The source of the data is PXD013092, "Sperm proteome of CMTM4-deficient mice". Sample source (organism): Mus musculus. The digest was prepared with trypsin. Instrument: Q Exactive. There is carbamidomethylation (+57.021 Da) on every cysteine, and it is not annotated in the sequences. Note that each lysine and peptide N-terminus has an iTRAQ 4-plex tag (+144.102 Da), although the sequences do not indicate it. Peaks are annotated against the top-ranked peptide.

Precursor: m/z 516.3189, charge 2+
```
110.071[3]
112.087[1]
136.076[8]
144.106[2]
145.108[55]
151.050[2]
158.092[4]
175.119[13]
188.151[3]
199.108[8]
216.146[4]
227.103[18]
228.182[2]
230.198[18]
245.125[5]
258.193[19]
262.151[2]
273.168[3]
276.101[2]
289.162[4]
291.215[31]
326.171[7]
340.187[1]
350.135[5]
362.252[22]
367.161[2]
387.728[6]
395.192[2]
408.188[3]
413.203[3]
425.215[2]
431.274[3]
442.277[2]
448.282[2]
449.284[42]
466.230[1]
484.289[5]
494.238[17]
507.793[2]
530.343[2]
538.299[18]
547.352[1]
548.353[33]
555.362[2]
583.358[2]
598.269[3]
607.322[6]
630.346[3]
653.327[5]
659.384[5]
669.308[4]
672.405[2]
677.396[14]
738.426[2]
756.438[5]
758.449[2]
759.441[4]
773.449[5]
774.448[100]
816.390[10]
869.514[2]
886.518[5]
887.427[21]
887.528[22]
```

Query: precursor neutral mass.
Taking the proton mass 1.00728 off the m/z and then multiplying by 2 gives 1030.623 Da.

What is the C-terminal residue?
K (lysine).

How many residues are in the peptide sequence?
The peptide has 7 residues.

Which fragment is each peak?
mz,ion
291.22,y1
362.25,y2
449.28,y3
548.35,y4
677.40,y5
774.45,y6
387.73,y6++
258.19,b1
484.29,b3
583.36,b4
431.27,y3-H2O
530.34,y4-H2O
659.38,y5-H2O
756.44,y6-H2O
230.20,a1
555.36,a4
199.11,int(PE-CO)
227.10,int(PE)
326.17,int(PEV)
413.20,int(PEVS)
145.11,intact tag

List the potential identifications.
#1 LPEVSAK (confident)